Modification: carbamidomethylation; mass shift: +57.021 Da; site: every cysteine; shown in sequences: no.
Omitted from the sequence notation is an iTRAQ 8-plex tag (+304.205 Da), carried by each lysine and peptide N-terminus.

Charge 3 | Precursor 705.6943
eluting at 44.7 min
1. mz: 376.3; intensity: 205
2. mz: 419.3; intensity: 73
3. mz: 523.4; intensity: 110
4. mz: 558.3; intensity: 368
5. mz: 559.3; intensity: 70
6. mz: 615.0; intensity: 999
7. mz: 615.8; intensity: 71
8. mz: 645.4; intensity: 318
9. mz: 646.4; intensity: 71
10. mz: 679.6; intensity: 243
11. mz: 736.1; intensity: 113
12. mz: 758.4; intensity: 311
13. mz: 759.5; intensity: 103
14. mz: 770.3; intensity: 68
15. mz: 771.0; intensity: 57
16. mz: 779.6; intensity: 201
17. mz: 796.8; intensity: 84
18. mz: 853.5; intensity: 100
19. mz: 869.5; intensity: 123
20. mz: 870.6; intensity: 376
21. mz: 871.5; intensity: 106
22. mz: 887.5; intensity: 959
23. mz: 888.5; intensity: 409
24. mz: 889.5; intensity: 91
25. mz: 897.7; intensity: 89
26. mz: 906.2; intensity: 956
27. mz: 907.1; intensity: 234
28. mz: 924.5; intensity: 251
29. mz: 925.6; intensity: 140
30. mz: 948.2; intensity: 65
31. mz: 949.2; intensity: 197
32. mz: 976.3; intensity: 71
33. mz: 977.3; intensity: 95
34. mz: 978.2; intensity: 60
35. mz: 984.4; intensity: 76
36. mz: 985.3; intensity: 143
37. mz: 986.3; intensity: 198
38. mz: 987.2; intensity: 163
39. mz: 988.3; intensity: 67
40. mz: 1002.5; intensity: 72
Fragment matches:
mz,ion
558.3,y5+
645.4,y6+ +S
758.4,y7+ +L
887.5,y8+ +E
1002.5,y9+ +D
796.8,y14++
870.6,y15++ +F
376.3,b1+ +A
523.4,b2+ +F
419.3,b5++ +TGR
615.0,b8++ +EFD
679.6,b9++ +E
736.1,b10++ +L
779.6,b11++ +S
869.5,y8-H2O+
559.3,y5+ iso1
646.4,y6+ iso1
759.5,y7+ iso1
888.5,y8+ iso1
Candidate: AFTGREFDELSPSAQR
Assignment confidence: confident
Mods: only the fixed ones; Chemical formula: C85[13C]7H143N26[15N]O30; Mass error: -4.2 ppm; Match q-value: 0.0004

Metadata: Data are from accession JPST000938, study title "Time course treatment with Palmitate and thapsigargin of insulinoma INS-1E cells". Taxonomy: Rattus rattus. Sample conditions: material: INS-1E insulinoma cells; strain: INS-1E. Cleaved with trypsin. Which instrument and fragmentation? LTQ Orbitrap Velos and CID. The fragment scans are low resolution (about ±0.5 m/z).